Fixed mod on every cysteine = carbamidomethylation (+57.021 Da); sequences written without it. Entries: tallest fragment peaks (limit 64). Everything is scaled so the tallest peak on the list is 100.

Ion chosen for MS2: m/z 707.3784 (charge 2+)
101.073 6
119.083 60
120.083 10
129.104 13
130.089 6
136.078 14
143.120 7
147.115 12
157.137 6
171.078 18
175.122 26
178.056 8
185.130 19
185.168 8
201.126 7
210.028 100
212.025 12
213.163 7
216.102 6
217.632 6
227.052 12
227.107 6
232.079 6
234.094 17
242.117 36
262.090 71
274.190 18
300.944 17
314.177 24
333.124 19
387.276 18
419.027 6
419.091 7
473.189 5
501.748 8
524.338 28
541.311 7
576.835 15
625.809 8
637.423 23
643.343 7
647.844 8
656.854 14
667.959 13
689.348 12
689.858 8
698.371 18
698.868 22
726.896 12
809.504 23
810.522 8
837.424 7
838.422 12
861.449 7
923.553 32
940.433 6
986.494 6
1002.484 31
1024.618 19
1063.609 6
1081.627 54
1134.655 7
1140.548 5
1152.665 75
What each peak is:
y1 +R 175.122
y2 +V 274.190
y3 +L 387.276
y4 +H 524.338
y5 +L 637.423
y7 +TA 809.504
y8 +N 923.553
y10 +GT 1081.627
y10++ 541.311
y11 +A 1152.665
y11++ 576.835
y12++ +C 656.854
b2 +TC 262.090
b3 +A 333.124
b11 1140.548
y10-H2O 1063.609
y11-H2O 1134.655
y12-H2O++ 647.844
b5-H2O 473.189
a2 234.094
p-H2O++ 698.371
p-NH3++ 698.868
internal AL-CO 157.137
internal AL 185.130
internal LV-CO 185.168
internal LV 213.163
internal TN 216.102
internal CA 232.079
Top candidate: TCAGTNTALHLVR (confidence 0.99)
Matched intensity: 51%; Bond coverage: 10 of 12; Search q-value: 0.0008; Source protein: Putative tRNA (cytidine(34)-2'-O)-methyltransferase (trmL, A0A1D2K9R3); Residues: 22-34; Species: Brochothrix thermosphacta; Stretches of unproven order: G4-T5, T7-A8

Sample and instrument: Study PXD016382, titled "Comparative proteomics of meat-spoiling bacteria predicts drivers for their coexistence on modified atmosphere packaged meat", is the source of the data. Sample conditions: material: bacterial cells; medium: meat simulation medium; time: exponential growth phase. The proteins had been digested by trypsin. For these measurements the instrument was Q Exactive HF-X and fragmentation was done by HCD.